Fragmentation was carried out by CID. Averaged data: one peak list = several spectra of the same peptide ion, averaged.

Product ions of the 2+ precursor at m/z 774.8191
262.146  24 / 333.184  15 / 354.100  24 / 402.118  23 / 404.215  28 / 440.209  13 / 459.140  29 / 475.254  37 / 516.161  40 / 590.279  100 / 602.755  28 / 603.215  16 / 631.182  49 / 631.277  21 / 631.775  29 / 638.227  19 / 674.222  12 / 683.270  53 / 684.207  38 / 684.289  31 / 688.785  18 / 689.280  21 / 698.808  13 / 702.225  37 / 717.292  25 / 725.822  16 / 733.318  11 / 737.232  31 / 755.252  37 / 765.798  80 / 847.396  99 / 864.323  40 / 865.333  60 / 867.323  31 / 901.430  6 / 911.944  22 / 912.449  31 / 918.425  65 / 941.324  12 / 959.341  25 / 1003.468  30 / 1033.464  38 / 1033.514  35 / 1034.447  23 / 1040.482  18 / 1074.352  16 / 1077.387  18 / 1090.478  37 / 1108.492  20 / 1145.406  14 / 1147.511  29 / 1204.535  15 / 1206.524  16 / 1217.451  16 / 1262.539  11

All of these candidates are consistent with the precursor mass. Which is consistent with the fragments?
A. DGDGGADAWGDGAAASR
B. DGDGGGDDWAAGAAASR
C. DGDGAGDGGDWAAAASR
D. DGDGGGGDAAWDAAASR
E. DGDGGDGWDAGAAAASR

D, namely DGDGGGGDAAWDAAASR.

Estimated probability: 99%
Interpreted peaks:
- 262.146: y_2
- 333.184: y_3
- 404.215: y_4
- 475.254: y_5
- 590.279: y_6
- 847.396: y_8
- 918.425: y_9
- 1033.464: y_10
- 1090.478: y_11
- 1147.511: y_12
- 1204.535: y_13
- 602.755: y_13++
- 631.277: y_14++
- 688.785: y_15++
- 717.292: y_16++
- 402.118: b_5
- 459.140: b_6
- 516.161: b_7
- 631.182: b_8
- 702.225: b_9
- 959.341: b_11
- 1074.352: b_12
- 1145.406: b_13
- 684.207: b_9-H2O
- 755.252: b_10-H2O
- 941.324: b_11-H2O
- 674.222: a_9
- 765.798: parent-H2O++
- 631.775: y_14++ 13C
- 689.280: y_15++ 13C